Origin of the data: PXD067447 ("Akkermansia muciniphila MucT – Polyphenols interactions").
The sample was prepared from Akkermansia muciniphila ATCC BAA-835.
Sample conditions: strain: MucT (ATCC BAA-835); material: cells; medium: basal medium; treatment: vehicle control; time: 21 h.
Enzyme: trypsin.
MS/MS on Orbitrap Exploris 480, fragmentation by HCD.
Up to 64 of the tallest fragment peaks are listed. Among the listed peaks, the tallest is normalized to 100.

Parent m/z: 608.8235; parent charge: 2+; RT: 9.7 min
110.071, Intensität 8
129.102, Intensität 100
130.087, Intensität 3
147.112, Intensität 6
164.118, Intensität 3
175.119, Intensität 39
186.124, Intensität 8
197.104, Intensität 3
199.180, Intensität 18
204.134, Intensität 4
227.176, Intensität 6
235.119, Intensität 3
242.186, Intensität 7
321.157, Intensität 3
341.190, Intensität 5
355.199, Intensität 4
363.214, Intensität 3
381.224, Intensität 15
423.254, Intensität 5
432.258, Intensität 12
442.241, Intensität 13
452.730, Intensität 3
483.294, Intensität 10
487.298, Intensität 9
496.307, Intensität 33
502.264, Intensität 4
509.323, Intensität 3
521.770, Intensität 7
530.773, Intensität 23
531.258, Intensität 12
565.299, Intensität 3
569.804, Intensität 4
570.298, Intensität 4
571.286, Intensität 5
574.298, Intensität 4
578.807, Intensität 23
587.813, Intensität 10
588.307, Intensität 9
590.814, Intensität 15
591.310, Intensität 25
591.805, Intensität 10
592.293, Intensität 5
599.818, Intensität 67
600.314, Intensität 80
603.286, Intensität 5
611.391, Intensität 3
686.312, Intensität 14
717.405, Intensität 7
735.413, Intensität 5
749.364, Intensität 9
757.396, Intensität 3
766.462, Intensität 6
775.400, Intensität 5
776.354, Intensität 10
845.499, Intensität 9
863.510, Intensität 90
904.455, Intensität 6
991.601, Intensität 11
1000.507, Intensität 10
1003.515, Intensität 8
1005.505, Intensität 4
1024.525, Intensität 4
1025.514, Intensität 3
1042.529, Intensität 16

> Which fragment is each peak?
175.119 y1
775.400 y6
1003.515 y8
502.264 y8(2+)
442.241 b4
571.286 b5
686.312 b6
1042.529 b9
521.770 b9(2+)
757.396 y6-H2O
197.104 b2-NH3
1024.525 b9-H2O
1025.514 b9-NH3
599.818 p-H2O(2+)
600.314 p-NH3(2+)

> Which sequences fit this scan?
GRIDEDSIRR
Confidence in the match: secure, 99%

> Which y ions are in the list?
y1, y6 and y8.

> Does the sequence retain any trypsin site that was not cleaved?
n = 2; after R2 and R9.

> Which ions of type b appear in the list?
b4, b5, b6 and b9.

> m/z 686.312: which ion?
m/z 686.312 is due to b6, that is, the first 6 residues (GRIDED), charge 1+.